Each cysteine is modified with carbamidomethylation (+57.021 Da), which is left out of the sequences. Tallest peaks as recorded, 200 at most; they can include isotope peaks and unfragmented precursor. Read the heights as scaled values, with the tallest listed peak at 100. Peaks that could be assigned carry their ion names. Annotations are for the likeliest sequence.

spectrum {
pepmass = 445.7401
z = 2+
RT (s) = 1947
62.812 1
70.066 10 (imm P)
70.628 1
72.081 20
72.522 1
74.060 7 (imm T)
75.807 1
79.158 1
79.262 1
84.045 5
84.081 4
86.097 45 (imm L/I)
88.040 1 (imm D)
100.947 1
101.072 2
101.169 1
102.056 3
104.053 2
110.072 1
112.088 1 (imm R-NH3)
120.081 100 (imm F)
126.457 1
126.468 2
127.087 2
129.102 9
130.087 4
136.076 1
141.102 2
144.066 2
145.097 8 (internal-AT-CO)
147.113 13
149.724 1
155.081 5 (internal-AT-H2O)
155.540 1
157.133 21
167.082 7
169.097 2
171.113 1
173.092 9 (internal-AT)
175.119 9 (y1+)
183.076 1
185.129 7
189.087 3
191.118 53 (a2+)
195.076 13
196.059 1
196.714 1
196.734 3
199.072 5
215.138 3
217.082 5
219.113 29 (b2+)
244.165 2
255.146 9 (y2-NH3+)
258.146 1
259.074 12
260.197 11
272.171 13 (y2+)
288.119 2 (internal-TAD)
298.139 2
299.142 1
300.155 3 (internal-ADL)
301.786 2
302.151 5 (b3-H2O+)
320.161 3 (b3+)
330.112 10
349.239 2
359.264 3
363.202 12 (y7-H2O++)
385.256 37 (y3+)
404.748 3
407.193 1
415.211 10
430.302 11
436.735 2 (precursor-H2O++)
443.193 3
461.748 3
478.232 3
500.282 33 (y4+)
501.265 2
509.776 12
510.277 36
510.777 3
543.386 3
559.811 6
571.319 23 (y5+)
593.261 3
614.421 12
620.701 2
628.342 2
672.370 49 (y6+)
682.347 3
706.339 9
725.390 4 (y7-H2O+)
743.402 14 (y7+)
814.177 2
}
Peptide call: FATADLPR (confident, 99%)
Calculated monoisotopic mass: 889.4658 Da
Precursor error: -0.1 ppm
Intensity explained: 59%
Bonds covered: 7 of 7
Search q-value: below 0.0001
Taxon: Sordaria macrospora

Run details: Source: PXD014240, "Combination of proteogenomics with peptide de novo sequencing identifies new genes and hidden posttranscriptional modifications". Biological source: Sordaria macrospora. Sample details: strain: R19027 (wild type); genotype: wild type; genome: PRJNA391581; material: mycelium; time: 7 days; medium: BMM liquid medium; method: trypsin digestion, pH 8. Digestion: trypsin.